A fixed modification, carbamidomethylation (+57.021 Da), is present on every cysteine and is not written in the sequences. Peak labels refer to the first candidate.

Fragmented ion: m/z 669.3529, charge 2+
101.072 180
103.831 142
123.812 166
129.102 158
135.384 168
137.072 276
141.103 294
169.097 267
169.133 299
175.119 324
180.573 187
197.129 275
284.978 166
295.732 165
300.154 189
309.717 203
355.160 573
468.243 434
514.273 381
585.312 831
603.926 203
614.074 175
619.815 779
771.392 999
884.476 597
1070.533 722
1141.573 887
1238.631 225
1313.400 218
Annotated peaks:
y1+	175.119
y5+	514.273
y6+	585.312
y7+	771.392
y8+	884.476
y10+	1070.533
y11+	1141.573
y12+	1238.631
y12++	619.815
b2+	197.129
a2+	169.133
int. PA-CO	141.103
int. PA	169.097
int. GEL	300.154
int. PAGE	355.160
int. PAGEL	468.243
Top hit: VPAGELWAGNPAR, high, 99%
Precursor mass error: +1.8 ppm | Bond coverage: 8 of 12 | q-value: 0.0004

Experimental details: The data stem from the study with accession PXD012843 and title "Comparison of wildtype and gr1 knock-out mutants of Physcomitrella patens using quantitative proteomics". Origin (species): Physcomitrium patens. The study asks how loss of the plastid/mitochondrial glutathione reductase GR1 affects the moss proteome and redox balance. Wild-type background (redox sensor line) and gr1 knockout protonema were metabolically labelled with 15N and mixed, under low light or after 1 h of high light, with one label swap per light condition. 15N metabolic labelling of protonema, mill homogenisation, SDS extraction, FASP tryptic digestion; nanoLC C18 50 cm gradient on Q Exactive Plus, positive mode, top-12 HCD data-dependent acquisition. Recorded for this sample: material: protonema; treatment: low light; mixed genotypes: wild type background (plastid roGFP2 sensor line) and gr1 knockout. The proteins were cleaved with trypsin. The spectra were recorded with HCD fragmentation.